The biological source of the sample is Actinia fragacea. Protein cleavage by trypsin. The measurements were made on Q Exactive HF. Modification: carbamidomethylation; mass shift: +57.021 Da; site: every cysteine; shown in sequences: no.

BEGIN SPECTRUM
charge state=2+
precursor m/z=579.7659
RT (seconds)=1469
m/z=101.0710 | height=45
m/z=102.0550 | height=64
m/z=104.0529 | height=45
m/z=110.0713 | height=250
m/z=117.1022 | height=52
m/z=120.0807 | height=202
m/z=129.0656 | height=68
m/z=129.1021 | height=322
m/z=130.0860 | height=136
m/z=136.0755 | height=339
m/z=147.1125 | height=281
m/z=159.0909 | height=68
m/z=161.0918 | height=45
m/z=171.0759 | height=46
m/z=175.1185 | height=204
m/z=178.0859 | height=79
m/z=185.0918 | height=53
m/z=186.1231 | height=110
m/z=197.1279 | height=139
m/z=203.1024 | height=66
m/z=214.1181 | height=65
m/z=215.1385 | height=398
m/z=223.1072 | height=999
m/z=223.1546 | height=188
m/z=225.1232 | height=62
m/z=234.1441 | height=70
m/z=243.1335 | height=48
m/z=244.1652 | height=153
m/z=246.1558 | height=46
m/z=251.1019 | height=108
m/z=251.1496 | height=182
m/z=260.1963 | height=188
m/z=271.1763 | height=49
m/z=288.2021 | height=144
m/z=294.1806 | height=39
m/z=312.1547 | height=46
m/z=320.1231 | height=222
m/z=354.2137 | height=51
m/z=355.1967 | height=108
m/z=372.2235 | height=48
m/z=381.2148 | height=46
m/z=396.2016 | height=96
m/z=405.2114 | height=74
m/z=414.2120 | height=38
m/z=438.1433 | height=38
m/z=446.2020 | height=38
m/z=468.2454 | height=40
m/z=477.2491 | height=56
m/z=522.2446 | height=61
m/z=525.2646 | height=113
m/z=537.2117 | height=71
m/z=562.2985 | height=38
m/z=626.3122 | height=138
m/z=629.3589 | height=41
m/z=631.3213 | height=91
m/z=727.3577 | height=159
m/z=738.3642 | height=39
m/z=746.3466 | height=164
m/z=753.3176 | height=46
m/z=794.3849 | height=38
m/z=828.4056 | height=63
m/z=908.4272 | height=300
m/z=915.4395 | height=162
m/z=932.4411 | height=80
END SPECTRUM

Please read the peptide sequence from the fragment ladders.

Neutral mass 1157.517 Da (precursor m/z 579.7659, 2+).

We read the y series from the C-terminus, starting from water plus a proton (19.018):
y1 147.1125: +128.0947 = K
y2 244.1652: +97.0527 = P
y3 372.2235: +128.0583 = Q
y5 631.3213: +259.0978 = tentatively C(+57.02) + V, or M + Q, order unknown
y6 794.3849: +163.0636 = Y
y 908.4272: +114.0423 = maybe N, or G + G
How far from the last y ion to MH+? 250.10 = tentatively S + Y, order unknown

So far the sequence reads <gap 250.10><gap 114.0423>Y<gap 259.0978>QPK, with masses in place of the unread parts.

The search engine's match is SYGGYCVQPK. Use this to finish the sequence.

SY weighs 250.095, for the gap of 250.10.
GG weighs 114.043, for the gap of 114.0423.
C(+57.02)V weighs 259.099, for the gap of 259.0978.
Whole peptide: calculated 1157.518 Da, measured 1157.517.

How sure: very high, 99%
Identified fragments: Q immonium 101.0710; y1-H2O+ 129.1021; y1-NH3+ 130.0860; Y immonium 136.0755; y1+ 147.1125; a2+ 223.1072; y2+ 244.1652; b2+ 251.1019; y3-H2O+ 354.2137; y3-NH3+ 355.1967; y3+ 372.2235; internal-GGYC 438.1433; y8-NH3++ 446.2020; y5+ 631.3213; y6+ 794.3849; y8+ 908.4272